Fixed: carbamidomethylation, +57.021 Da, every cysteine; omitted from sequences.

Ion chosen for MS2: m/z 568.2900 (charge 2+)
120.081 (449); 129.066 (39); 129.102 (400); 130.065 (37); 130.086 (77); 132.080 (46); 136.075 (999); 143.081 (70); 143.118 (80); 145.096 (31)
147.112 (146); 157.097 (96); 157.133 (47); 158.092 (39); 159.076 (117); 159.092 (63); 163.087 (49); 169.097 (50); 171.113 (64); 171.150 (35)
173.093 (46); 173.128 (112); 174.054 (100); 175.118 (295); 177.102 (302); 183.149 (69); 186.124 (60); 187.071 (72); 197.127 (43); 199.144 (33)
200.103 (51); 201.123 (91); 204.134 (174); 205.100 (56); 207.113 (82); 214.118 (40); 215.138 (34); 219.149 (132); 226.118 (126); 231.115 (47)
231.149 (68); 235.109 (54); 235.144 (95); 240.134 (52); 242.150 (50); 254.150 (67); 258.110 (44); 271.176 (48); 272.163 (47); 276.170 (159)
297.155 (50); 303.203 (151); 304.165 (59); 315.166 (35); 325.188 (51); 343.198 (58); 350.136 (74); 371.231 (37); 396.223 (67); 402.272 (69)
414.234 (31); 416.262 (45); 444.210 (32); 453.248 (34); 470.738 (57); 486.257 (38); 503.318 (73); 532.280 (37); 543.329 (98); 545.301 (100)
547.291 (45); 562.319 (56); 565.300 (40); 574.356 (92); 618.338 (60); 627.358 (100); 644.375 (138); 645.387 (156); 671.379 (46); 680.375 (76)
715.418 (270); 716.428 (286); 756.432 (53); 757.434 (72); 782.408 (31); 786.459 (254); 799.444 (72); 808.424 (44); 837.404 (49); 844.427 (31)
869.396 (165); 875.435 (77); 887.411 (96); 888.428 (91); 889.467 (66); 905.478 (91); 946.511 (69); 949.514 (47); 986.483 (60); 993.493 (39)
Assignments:
175.118  y1
416.262  y3
545.301  y4
644.375  y5
715.418  y6
786.459  y7
949.514  y8
187.071  b2
350.136  b3
158.092  y1-NH3
271.176  y2-NH3
627.358  y5-NH3
159.076  a2
242.150  internal AAV
136.075  imm. Y
Peptide: N(deam)AYAAVEQIR (confidence 0.98)
PTMs: deamidation on N1
Precursor error: -1.3 ppm
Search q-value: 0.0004
Taxon: Cupriavidus metallidurans
Measured neutral mass: 1134.565 Da
Residues the ladder does not order: N1-A2, Q8-I9

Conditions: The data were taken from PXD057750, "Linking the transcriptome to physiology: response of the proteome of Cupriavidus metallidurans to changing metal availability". The specimen is from Cupriavidus metallidurans CH34. Conditions of this sample: medium: Tris-buffered mineral salt medium with sodium gluconate. Proteolysis was carried out with trypsin. MS instrument: Orbitrap Exploris 480 | fragmentation: HCD.